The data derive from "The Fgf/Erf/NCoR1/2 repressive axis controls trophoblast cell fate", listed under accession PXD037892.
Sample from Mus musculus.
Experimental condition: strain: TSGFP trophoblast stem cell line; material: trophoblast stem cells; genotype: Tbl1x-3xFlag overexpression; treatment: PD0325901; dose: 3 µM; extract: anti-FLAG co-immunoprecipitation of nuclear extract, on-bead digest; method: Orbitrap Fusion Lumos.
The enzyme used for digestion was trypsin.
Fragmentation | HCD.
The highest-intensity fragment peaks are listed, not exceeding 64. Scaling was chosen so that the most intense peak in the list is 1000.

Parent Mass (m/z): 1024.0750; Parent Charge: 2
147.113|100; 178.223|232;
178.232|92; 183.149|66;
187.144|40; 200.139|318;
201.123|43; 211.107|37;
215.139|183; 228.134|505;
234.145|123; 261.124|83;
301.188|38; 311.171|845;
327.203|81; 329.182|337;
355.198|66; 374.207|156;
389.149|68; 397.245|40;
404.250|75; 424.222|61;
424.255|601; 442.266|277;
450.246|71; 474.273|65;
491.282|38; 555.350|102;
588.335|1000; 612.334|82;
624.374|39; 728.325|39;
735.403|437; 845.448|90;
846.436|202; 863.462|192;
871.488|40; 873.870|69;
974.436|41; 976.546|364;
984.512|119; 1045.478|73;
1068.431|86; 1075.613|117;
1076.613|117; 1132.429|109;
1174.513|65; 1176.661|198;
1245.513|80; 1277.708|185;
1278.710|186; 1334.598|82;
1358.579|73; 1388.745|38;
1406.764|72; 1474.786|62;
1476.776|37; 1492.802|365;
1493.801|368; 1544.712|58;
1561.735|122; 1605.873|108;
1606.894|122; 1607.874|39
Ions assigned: y1 +K (147.113) | y2 +S (234.145) | y4 +GL (404.250) | y5 +S (491.282) | y6 +P (588.335) | y7 +F (735.403) | y8 +Q (863.462) | y9 +I (976.546) | y10 +V (1075.613) | y11 +T (1176.661) | y12 +T (1277.708) | y14 +SQ (1492.802) | y15 +I (1605.873) | b2 +NI (228.134) | b3 +T (329.182) | b4 +L (442.266) | b5 +I (555.350) | b8 +SQT (871.488) | y8-H2O (845.448) | y8-NH3 (846.436) | y13-NH3 (1388.745) | y14-H2O (1474.786) | b2-NH3 (211.107) | b3-H2O (311.171) | b4-H2O (424.255) | b6-H2O (624.374) | a2 (200.139) | a3 (301.188) | internal-IT-CO (187.144) | internal-IS (201.123) | internal-IT (215.139) | internal-PSGL (355.198) | y10 13C (1076.613) | y12 13C (1278.710) | y14 13C (1493.801)
Top candidate: NITLISQTTVIQFPSGLSK [confident]
Matched intensity: 77%; Cleavages seen: 15 of 18; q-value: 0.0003; Protein match: Probable helicase senataxin (Setx, A2AKX3); Species: Mus musculus